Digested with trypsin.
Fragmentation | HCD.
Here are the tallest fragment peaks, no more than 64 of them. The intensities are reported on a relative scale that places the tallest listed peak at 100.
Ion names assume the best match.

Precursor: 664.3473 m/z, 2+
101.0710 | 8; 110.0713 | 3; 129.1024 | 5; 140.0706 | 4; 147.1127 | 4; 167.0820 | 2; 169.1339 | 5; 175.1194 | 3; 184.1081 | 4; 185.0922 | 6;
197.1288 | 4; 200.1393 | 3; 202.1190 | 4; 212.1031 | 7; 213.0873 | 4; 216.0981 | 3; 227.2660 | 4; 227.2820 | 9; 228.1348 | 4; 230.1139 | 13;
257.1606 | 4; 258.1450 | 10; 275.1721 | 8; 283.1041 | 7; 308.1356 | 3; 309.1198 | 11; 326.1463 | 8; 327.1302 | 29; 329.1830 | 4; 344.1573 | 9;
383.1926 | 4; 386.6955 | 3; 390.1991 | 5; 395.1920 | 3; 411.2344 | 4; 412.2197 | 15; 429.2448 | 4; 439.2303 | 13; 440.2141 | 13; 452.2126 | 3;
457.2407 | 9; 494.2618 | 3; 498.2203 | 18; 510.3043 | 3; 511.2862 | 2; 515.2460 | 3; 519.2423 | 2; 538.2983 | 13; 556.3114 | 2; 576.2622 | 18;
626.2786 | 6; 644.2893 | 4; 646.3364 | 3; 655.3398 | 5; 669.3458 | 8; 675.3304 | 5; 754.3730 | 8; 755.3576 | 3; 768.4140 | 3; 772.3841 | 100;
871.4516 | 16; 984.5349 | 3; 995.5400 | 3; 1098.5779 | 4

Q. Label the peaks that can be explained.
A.
147.11 → y1
275.17 → y2
390.20 → y3
519.24 → y4
576.26 → y5
675.33 → y6
772.38 → y7
386.70 → y7^2
871.45 → y8
984.53 → y9
1098.58 → y10
230.11 → b2
344.16 → b3
457.24 → b4
556.31 → b5
129.10 → y1-18
257.16 → y2-18
258.15 → y2-17
754.37 → y7-18
755.36 → y7-17
212.10 → b2-18
213.09 → b2-17
326.15 → b3-18
327.13 → b3-17
439.23 → b4-18
440.21 → b4-17
538.30 → b5-18
101.07 → a1
202.12 → a2
429.24 → a4
655.34 → precursor-18^2
169.13 → int. VP-28
197.13 → int. VP
200.14 → int. NL-28
216.10 → int. TN
228.13 → int. NL
329.18 → int. TNL
383.19 → int. PVGE
498.22 → int. PVGED
626.28 → int. PVGEDQ

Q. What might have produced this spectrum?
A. QTNLVPVGEDQK [0.99]

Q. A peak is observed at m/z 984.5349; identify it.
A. The peak at m/z 984.5349 is assigned to y9, which represents the last 9 residues (LVPVGEDQK), charge 1+.

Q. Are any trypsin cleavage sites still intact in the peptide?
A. It has none.

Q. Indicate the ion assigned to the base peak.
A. The ion y7 accounts for m/z 772.3841: the last 7 residues (PVGEDQK), charge 1+.

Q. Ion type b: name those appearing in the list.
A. b2, b3, b4 and b5.